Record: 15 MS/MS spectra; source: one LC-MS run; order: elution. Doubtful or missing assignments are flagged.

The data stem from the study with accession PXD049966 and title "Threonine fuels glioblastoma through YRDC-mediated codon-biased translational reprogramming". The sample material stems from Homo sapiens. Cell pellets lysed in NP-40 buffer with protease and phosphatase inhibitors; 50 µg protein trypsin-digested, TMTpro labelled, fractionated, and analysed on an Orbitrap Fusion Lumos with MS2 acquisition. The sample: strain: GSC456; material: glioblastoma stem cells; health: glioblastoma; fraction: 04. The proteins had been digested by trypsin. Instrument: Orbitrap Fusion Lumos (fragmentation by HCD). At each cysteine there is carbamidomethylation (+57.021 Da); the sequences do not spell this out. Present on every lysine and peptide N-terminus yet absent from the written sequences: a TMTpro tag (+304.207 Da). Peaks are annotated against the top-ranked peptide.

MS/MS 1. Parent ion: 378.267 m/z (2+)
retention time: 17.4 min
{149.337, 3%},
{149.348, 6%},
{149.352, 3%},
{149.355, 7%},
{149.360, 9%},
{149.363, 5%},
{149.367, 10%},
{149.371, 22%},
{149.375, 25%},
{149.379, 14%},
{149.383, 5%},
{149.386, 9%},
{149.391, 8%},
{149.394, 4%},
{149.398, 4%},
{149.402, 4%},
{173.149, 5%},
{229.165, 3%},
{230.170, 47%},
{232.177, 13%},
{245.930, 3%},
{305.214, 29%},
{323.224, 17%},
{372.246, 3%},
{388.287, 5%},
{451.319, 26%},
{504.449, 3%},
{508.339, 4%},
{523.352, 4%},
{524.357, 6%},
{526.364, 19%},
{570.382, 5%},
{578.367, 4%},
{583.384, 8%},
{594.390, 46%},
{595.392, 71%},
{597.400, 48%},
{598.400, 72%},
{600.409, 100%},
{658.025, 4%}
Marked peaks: no assignments
Putative IDs: unidentified

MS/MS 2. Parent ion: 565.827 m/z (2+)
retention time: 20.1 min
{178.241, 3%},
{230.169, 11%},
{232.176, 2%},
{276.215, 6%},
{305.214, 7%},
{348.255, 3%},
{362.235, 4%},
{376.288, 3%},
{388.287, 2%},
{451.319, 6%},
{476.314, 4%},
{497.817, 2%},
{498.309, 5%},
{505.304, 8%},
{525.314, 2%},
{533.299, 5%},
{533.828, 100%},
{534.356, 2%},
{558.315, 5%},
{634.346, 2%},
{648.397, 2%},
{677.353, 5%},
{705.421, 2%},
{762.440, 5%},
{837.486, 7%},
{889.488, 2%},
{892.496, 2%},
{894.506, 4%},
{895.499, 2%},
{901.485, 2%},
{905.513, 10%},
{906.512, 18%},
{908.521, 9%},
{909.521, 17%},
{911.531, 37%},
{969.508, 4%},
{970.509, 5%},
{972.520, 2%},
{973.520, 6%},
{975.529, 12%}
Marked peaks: no assignments
Putative IDs: no confident match

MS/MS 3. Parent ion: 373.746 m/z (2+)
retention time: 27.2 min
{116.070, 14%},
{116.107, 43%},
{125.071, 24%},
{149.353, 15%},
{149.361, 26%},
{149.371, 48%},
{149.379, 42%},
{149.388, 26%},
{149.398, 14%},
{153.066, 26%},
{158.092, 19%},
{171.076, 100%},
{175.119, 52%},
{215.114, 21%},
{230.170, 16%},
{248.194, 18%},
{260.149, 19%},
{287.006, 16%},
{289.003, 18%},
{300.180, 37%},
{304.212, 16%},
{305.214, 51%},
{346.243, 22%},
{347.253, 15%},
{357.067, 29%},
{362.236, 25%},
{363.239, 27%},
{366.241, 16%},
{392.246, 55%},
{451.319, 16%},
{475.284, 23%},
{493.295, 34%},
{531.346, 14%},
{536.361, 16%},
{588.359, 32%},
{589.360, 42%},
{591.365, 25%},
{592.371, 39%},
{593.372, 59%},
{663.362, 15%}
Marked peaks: no assignments
Putative IDs: no reliable match

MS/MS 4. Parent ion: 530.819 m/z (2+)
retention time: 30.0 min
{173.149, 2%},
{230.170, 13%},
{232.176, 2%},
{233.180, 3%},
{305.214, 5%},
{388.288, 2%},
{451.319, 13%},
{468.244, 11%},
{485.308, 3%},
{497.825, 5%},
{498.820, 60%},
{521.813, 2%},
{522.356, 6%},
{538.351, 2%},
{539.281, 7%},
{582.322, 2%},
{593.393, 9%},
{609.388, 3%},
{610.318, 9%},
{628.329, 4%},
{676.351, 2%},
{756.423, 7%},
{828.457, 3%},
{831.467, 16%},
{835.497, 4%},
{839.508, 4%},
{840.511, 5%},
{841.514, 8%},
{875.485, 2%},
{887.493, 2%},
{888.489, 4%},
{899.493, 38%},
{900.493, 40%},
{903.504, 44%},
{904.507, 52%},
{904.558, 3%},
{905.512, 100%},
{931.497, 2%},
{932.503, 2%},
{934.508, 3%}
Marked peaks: no assignments
Putative IDs: no peptide assigned

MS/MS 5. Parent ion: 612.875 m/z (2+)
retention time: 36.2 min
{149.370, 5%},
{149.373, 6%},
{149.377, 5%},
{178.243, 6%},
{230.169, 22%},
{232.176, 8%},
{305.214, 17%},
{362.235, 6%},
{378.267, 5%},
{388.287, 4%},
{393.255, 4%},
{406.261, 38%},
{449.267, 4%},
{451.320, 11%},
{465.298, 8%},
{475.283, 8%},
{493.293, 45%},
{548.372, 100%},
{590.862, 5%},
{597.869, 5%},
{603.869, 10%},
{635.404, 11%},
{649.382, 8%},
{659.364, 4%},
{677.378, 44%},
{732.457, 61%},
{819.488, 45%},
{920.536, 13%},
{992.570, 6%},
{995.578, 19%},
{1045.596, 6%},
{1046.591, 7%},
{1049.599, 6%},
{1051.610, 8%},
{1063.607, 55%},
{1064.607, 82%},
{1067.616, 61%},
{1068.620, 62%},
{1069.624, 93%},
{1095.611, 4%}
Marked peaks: no assignments
Putative IDs: unknown

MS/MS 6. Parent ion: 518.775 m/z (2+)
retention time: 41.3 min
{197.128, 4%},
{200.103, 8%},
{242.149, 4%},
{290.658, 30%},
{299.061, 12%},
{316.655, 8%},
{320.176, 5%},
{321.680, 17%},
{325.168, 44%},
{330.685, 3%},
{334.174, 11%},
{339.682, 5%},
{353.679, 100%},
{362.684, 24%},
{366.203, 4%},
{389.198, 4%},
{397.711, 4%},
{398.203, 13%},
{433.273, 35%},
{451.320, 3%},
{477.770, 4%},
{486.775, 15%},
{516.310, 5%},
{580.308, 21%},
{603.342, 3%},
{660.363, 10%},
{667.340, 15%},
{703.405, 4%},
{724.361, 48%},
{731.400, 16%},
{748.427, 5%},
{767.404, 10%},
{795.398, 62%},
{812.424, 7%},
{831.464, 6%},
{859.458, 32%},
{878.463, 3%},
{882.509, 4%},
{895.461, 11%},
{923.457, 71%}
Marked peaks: no assignments
Putative IDs: no confident match

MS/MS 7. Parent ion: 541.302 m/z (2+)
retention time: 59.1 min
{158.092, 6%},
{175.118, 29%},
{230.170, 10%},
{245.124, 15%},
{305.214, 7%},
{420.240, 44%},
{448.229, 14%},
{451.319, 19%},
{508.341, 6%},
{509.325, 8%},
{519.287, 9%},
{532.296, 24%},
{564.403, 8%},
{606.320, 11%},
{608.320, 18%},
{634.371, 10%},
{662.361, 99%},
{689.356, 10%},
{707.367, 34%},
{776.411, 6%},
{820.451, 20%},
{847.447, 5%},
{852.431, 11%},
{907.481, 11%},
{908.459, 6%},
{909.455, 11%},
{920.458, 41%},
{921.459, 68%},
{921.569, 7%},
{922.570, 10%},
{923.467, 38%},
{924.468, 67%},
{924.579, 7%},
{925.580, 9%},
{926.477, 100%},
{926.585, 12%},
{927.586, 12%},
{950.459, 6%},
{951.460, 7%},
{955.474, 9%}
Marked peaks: no assignments
Putative IDs: unknown

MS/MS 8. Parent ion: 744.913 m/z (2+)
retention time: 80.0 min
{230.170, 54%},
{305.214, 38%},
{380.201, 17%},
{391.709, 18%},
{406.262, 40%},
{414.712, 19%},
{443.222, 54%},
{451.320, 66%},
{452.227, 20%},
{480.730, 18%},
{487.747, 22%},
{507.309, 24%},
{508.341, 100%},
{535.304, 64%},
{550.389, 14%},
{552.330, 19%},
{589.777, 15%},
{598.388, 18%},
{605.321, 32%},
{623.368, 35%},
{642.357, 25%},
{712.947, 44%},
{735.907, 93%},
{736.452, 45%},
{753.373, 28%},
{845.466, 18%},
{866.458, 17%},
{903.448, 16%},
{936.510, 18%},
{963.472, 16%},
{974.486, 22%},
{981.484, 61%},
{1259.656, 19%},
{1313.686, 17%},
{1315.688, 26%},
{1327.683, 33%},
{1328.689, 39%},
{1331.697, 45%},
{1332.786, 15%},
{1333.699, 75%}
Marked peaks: no assignments
Putative IDs: no confident match

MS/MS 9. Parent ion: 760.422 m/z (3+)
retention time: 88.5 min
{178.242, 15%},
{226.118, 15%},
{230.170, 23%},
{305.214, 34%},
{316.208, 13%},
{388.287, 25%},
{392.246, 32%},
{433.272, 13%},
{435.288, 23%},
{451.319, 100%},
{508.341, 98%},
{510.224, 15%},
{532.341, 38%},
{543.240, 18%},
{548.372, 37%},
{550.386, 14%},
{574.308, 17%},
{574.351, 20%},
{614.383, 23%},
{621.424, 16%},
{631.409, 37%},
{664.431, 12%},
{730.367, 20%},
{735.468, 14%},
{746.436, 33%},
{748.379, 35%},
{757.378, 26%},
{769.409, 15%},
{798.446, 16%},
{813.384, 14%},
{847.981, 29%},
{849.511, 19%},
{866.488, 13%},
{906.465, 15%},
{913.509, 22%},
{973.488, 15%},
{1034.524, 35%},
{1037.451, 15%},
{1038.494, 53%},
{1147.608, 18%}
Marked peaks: no assignments
Putative IDs: unknown
A peptide near this m/z would explain some peaks: QVVDCQLADVNNIGK [z=3] - y1 451.32, y2 508.34, b2 532.34, y3 621.42, b3 631.41, y4 735.47, b4 746.44, y5 849.51, b5 906.47, b6 1034.52, b7 1147.61

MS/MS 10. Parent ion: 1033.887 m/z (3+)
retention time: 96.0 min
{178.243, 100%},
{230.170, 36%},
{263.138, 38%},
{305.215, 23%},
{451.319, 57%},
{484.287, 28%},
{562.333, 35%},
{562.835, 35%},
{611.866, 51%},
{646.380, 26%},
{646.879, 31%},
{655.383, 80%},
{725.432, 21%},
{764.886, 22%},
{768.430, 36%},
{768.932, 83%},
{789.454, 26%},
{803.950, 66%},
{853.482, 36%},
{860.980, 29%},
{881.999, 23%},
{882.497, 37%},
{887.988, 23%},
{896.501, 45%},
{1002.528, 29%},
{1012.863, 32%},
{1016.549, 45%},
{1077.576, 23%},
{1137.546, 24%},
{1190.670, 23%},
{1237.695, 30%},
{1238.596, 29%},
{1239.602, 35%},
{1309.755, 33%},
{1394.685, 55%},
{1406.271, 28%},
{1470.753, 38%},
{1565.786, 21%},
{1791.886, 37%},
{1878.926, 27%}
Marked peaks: no assignments
Putative IDs: not identified

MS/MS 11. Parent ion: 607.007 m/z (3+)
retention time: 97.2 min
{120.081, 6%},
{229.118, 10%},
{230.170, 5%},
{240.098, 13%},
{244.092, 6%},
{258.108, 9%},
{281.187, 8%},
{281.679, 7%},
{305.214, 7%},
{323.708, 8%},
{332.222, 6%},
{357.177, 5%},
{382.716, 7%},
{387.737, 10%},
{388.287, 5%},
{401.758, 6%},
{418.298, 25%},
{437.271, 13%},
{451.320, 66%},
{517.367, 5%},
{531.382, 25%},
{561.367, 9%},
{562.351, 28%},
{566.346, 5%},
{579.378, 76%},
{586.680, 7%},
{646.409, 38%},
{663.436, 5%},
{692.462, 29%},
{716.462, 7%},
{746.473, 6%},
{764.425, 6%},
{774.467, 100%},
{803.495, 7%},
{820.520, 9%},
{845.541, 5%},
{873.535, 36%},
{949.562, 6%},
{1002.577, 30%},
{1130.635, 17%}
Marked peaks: no assignments
Putative IDs: no reliable match

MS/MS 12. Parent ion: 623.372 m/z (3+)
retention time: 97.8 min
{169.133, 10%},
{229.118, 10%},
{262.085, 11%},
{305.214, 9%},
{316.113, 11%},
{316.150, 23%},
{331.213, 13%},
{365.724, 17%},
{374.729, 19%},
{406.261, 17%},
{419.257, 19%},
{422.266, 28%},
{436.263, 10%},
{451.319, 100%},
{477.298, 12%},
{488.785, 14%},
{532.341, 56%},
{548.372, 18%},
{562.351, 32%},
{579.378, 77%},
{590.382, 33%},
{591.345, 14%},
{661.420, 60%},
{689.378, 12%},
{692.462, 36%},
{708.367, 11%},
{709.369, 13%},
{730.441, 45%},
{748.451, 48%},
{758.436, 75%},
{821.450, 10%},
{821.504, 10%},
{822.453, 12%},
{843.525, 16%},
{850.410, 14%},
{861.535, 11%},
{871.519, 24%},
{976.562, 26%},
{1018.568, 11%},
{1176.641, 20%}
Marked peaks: {"305.21": "whole tag", "451.32": "y1", "562.35": "y2-NH3", "579.38": "y2", "692.46": "y3", "821.50": "y4", "976.56": "b5", "1176.64": "b7"}
Putative IDs:
* QMIWLAELQK - 0.80

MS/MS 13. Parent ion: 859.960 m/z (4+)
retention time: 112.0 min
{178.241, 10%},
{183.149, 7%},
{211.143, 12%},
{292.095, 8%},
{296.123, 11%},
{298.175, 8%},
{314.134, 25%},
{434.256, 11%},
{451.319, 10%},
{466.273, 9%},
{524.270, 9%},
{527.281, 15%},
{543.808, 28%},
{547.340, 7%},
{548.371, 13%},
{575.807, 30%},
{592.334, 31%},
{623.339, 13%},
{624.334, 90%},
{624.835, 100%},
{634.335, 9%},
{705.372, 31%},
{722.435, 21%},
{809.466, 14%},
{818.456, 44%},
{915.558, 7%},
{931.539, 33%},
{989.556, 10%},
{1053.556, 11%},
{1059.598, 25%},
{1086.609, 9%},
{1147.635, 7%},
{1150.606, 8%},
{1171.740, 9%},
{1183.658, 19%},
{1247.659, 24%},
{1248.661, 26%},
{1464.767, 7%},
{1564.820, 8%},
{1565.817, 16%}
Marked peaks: no assignments
Putative IDs: none found
A peptide near this m/z would explain some peaks: EAEALLQSM(+15.99)GLTPESPIVPPPM(+15.99)SPSSK [z=4] - y1 451.32, b3 634.34, b4 705.37, y4 722.44, y5 809.47, b5 818.46, b6 931.54, y7 1053.56, b7 1059.60, y8 1150.61, y9 1247.66, b12 1564.82

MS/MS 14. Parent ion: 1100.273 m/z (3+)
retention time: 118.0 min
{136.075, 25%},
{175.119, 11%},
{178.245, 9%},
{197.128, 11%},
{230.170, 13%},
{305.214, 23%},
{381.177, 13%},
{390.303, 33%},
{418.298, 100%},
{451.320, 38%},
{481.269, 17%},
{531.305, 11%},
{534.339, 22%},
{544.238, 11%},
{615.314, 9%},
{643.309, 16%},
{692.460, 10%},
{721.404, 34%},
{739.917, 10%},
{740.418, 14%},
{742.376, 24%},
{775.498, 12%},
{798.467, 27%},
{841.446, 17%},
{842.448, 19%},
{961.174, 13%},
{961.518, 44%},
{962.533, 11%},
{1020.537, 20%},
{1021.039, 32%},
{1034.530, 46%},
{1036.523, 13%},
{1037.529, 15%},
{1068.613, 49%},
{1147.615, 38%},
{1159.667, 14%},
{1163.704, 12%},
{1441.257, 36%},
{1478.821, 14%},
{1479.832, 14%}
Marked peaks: no assignments
Putative IDs: not identified

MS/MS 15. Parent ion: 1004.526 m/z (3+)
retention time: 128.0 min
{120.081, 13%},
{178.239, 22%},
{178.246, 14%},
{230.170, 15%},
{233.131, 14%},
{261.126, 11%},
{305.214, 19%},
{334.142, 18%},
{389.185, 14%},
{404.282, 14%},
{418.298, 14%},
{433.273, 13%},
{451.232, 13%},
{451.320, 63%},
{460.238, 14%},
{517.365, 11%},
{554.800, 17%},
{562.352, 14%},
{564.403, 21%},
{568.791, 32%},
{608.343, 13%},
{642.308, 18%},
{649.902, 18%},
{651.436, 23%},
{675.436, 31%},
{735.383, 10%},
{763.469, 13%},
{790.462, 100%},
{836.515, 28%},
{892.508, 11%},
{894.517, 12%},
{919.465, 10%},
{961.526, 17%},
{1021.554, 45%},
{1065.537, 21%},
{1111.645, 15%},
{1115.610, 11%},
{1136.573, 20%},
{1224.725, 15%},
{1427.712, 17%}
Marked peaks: no assignments
Putative IDs: unknown